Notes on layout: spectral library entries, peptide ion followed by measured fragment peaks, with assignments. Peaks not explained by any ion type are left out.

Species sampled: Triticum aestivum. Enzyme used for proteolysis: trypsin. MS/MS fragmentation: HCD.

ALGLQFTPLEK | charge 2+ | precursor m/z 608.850
120.0811 999 immonium F
129.1026 871 y1-H2O
130.0867 197 y1-NH3
147.1133 308 y1
157.1339 451 a2
185.1291 255 b2
242.1510 309 b3
276.1599 63 y2
294.1817 98 int(TPL-H2O)
312.1912 120 int(TPL)
340.1885 73 int(PLE)
486.2955 429 y4
587.3445 121 y5
734.4075 156 y6
845.4462 123 y7-NH3
862.4639 98 y7
1032.5747 139 y9
How sure: confident, 99%